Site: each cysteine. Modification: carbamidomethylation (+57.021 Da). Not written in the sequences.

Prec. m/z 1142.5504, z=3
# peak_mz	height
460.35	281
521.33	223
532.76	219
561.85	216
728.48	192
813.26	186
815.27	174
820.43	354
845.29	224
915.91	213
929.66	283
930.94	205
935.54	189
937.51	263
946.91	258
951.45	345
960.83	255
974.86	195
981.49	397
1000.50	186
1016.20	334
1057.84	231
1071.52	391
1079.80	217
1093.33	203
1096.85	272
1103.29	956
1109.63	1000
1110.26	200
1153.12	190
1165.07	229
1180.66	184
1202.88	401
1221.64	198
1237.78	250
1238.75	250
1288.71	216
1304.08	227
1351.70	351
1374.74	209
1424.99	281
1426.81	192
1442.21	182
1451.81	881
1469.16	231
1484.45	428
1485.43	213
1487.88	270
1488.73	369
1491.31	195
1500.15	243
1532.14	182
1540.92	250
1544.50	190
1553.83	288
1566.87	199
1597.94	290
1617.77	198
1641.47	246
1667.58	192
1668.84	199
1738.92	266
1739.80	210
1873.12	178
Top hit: KEAESCDCLQGFQIAHSLGGGTGSGM(ox)GTLLISK [very strong, 99%]
PTMs: oxidation on M26 | Monoisotopic mass: 3424.6061 Da | Precursor mass error: +6.8 ppm
Explained peaks: y4 at 460.35, y9 at 935.54, y11 at 1079.80, y12 at 1180.66, y13 at 1237.78, y15 at 1351.70, y18²⁺ at 845.29, y20 at 1873.12, y23²⁺ at 1103.29, y26²⁺ at 1304.08, b7 at 820.43, b9 at 1093.33, b10 at 1221.64, b13 at 1553.83, b17²⁺ at 981.49, b23²⁺ at 1202.88, b22-H2O²⁺ at 1165.07

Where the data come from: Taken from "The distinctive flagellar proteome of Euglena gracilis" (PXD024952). The origin of the sample is Euglena gracilis. Sample details: strain: Z1; medium: Hutner's medium; material: flagellar fraction. Digestion was done with trypsin. Data were collected with CID fragmentation on LTQ Orbitrap Velos. Fragment masses are of low resolution, good to about 0.5 m/z.